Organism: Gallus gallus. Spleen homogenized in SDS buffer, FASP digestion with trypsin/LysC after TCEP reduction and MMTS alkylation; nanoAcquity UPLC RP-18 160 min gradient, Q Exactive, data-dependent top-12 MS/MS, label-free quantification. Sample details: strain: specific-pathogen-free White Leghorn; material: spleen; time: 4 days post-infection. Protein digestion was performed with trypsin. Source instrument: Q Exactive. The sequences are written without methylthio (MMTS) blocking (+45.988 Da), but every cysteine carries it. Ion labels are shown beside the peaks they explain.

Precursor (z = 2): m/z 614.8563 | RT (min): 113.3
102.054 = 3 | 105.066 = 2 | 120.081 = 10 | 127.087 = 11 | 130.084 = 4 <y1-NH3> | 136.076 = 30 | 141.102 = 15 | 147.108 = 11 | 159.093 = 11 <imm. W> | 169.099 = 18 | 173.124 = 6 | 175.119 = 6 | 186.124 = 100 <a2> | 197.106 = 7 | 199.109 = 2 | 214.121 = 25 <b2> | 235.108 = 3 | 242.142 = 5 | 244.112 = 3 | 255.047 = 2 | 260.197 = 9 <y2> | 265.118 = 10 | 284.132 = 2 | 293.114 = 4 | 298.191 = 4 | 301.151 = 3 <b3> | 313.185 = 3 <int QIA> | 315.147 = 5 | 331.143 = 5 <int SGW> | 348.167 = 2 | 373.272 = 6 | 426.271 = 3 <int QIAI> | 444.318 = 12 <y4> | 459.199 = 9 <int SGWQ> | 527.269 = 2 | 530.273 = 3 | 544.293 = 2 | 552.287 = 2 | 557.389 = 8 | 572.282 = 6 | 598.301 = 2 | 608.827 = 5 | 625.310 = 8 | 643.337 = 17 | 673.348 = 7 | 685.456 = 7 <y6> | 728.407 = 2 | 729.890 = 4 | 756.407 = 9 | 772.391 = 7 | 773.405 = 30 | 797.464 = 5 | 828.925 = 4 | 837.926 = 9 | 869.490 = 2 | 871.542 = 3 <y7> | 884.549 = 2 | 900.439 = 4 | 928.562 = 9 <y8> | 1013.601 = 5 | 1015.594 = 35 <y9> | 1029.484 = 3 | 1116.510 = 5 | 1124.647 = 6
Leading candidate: NVSGWQIAIIK
ID confidence: confident
Calculated monoisotopic mass: 1227.6976 Da
Explained intensity: 43%
Bond coverage: 6 of 10
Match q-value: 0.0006
Precursor neutral mass: 1227.698 Da
Residues the ladder does not order: N1-V2, Q6-I7, A8-I9, I10-K11